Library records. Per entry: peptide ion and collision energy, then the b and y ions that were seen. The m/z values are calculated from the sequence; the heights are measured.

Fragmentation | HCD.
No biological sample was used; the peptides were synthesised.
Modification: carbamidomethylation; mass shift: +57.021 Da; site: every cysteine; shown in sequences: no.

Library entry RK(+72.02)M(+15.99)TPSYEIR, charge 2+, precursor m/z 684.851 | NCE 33
* m/z 175.12: 57 <y1>
* m/z 288.20: 100 <y2>
* m/z 357.22: 4 <b2>
* m/z 506.74: 3 <y8^2>
* m/z 597.79: 2 <b9^2>
* m/z 606.80: 13 <y9^2>
* m/z 667.34: 4 <y5>
* m/z 764.39: 25 <y6>
* m/z 789.39: 6 <b6>
* m/z 865.44: 10 <y7>
* m/z 952.46: 7 <b7>
* m/z 1012.48: 3 <y8>
* m/z 1081.50: 44 <b8>
* m/z 1194.58: 10 <b9>
* m/z 1212.59: 15 <y9>

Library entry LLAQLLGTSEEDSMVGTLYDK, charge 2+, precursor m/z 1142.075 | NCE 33
* m/z 147.11: 8 <y1>
* m/z 227.18: 100 <b2>
* m/z 262.14: 23 <y2>
* m/z 298.21: 26 <b3>
* m/z 425.20: 37 <y3>
* m/z 426.27: 82 <b4>
* m/z 538.29: 28 <y4>
* m/z 539.36: 42 <b5>
* m/z 639.33: 20 <y5>
* m/z 652.44: 7 <b6>
* m/z 696.36: 89 <y6>
* m/z 795.42: 43 <y7>
* m/z 926.47: 14 <y8>
* m/z 1013.50: 31 <y9>
* m/z 1128.52: 18 <y10>
* m/z 1257.57: 20 <y11>
* m/z 1386.61: 12 <y12>
* m/z 1473.64: 24 <y13>
* m/z 1574.69: 17 <y14>
* m/z 1631.71: 62 <y15>
* m/z 1744.79: 30 <y16>
* m/z 1857.88: 6 <y17>

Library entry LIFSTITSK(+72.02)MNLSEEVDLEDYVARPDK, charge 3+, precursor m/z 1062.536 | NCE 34
* m/z 147.11: 25 <y1>
* m/z 227.18: 100 <b2>
* m/z 359.19: 20 <y3>
* m/z 374.24: 25 <b3>
* m/z 515.29: 22 <y4>
* m/z 586.33: 37 <y5>
* m/z 685.40: 20 <y6>
* m/z 711.39: 7 <b12^2>
* m/z 848.46: 56 <y7>
* m/z 882.92: 10 <y15^2>
* m/z 963.49: 26 <y8>
* m/z 1062.00: 17 <y18^2>
* m/z 1092.53: 44 <y9>
* m/z 1162.06: 12 <y19^2>
* m/z 1205.62: 67 <y10>
* m/z 1256.10: 30 <y21^2>
* m/z 1312.64: 11 <y22^2>
* m/z 1320.64: 51 <y11>
* m/z 1406.68: 8 <y24^2>
* m/z 1419.71: 40 <y12>
* m/z 1548.75: 25 <y13>
* m/z 1677.80: 27 <y14>
* m/z 1764.83: 47 <y15>
* m/z 1877.91: 11 <y16>
* m/z 1991.96: 14 <y17>

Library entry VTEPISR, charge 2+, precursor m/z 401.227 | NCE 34
* m/z 175.12: 31 <y1>
* m/z 201.12: 30 <b2>
* m/z 236.65: 13 <y4^2>
* m/z 262.15: 16 <y2>
* m/z 375.24: 7 <y3>
* m/z 472.29: 100 <y4>
* m/z 601.33: 31 <y5>
* m/z 702.38: 35 <y6>

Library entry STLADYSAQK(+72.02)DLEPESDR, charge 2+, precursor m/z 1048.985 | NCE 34
* m/z 175.12: 21 <y1>
* m/z 189.09: 8 <b2>
* m/z 290.15: 3 <y2>
* m/z 302.17: 10 <b3>
* m/z 373.21: 6 <b4>
* m/z 377.18: 15 <y3>
* m/z 488.24: 6 <b5>
* m/z 506.22: 2 <y4>
* m/z 603.27: 100 <y5>
* m/z 651.30: 3 <b6>
* m/z 732.32: 19 <y6>
* m/z 738.33: 2 <b7>
* m/z 809.37: 2 <b8>
* m/z 845.40: 24 <y7>
* m/z 960.43: 26 <y8>
* m/z 1137.54: 1 <b10>
* m/z 1160.54: 23 <y9>
* m/z 1288.60: 16 <y10>
* m/z 1359.64: 25 <y11>
* m/z 1446.67: 29 <y12>
* m/z 1609.73: 9 <y13>
* m/z 1724.76: 8 <y14>
* m/z 1795.80: 4 <y15>

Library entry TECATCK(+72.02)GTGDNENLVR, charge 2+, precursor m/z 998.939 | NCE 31
* m/z 175.12: 59 <y1>
* m/z 231.10: 45 <b2>
* m/z 274.19: 35 <y2>
* m/z 387.27: 14 <y3>
* m/z 501.31: 17 <y4>
* m/z 541.22: 7 <b9^2>
* m/z 627.24: 4 <b11^2>
* m/z 630.36: 17 <y5>
* m/z 637.82: 2 <y11^2>
* m/z 744.40: 23 <y6>
* m/z 859.43: 9 <y7>
* m/z 916.45: 41 <y8>
* m/z 1017.50: 27 <y9>
* m/z 1074.52: 100 <y10>
* m/z 1274.63: 20 <y11>

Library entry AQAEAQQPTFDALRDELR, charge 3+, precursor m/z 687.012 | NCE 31
* m/z 175.12: 50 <y1>
* m/z 200.10: 95 <b2>
* m/z 209.13: 1 <y3^2>
* m/z 271.14: 16 <b3>
* m/z 288.20: 35 <y2>
* m/z 400.18: 32 <b4>
* m/z 401.23: 7 <y6^2>
* m/z 417.25: 17 <y3>
* m/z 436.75: 7 <y7^2>
* m/z 494.26: 1 <y8^2>
* m/z 618.32: 7 <y10^2>
* m/z 666.85: 27 <y11^2>
* m/z 727.34: 3 <b7>
* m/z 730.88: 15 <y12^2>
* m/z 794.91: 21 <y13^2>
* m/z 830.43: 36 <y14^2>
* m/z 872.49: 46 <y7>
* m/z 894.95: 29 <y15^2>
* m/z 925.44: 9 <b9>
* m/z 930.47: 100 <y16^2>
* m/z 987.52: 4 <y8>
* m/z 1072.51: 1 <b10>
* m/z 1332.69: 1 <y11>
* m/z 1788.89: 1 <y15>